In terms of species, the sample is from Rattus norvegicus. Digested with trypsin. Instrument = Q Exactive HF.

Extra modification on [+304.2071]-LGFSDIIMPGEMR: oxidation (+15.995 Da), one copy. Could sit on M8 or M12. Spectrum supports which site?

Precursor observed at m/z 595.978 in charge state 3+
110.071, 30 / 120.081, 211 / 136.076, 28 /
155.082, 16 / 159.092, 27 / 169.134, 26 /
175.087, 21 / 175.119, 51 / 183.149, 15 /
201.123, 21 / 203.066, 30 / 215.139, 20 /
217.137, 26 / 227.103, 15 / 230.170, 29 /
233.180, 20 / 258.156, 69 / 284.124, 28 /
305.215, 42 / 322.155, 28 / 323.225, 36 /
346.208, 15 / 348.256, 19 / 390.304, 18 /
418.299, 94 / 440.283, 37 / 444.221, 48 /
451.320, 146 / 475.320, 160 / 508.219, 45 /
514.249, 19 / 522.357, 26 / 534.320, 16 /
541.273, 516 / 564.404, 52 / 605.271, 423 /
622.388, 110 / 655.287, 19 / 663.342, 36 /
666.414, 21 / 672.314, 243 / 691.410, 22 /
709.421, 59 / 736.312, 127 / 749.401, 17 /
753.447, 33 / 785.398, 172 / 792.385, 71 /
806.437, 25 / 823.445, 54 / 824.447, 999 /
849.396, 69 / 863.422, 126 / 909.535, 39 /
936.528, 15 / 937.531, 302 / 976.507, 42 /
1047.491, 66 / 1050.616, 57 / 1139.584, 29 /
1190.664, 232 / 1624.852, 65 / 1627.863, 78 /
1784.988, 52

M12 accounts for y2 at 322.155, y4 at 508.219 and y5 at 605.271, which M8 cannot do. The modified site is M12, giving [+304.2071]-LGFSDIIMPGEM[+15.9949]R.

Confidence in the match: near certain
Ion assignments: 120.081 [imm. F]; 155.082 [PG internal]; 175.119 [y1]; 203.066 [SD internal]; 258.156 [y2-CH4SO]; 284.124 [PGE internal]; 305.215 [tag ion]; 322.155 [y2]; 390.304 [a1]; 418.299 [b1]; 444.221 [y4-CH4SO]; 475.320 [b2]; 508.219 [y4]; 541.273 [y5-CH4SO]; 605.271 [y5]; 622.388 [b3]; 672.314 [y6-CH4SO]; 691.410 [b4-H2O]; 709.421 [b4]; 736.312 [y6]; 785.398 [y7-CH4SO]; 806.437 [b5-H2O]; 824.447 [b5]; 849.396 [y7]; 909.535 [a6]; 937.531 [b6]; 1050.616 [b7]